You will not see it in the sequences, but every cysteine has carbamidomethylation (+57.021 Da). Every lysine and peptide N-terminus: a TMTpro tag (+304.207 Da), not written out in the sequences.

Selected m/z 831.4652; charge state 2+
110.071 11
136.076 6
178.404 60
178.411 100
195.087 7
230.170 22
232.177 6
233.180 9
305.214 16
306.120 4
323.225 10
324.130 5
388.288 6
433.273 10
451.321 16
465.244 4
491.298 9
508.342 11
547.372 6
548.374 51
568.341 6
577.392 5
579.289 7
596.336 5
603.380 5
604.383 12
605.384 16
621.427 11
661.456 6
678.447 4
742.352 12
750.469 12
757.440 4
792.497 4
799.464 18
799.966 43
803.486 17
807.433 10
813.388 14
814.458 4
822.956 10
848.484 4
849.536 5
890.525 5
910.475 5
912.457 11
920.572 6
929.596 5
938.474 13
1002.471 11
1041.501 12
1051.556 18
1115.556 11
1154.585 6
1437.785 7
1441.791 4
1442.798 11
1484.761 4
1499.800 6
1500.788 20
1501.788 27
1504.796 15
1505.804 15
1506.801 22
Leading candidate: CNYAVELGK
P(correct): 99%
Competing matches: none found
Theoretical neutral mass: 1660.9104 Da; Error: +3.3 ppm; Share of listed intensity explained: 19%; Cleavages seen: 8 of 8; Measured neutral mass: 1660.916 Da; Order not fixed by the main ion series: none
Fragment ions: 136.076: imm. Y, 305.214: tag ion, 451.321: y1, 465.244: b1, 508.342: y2, 579.289: b2, 621.427: y3, 742.352: b3, 750.469: y4, 813.388: b4, 822.956: prec-NH3++, 849.536: y5, 912.457: b5, 920.572: y6, 1041.501: b6, 1154.585: b7

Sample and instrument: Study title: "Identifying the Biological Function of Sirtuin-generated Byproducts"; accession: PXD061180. The sample derives from Homo sapiens. Experimental condition: strain: HCT116; material: cell lysate; extract: soluble fraction after 48-58 °C heat gradient; multiplexed treatments: water control, O-acetyl-ADP-ribose, ADP-ribose, nicotinamide, NAD, AMP (1 mM each). Enzyme used for proteolysis: trypsin. Peptides were fragmented with HCD and the spectra were recorded on Orbitrap Fusion Lumos.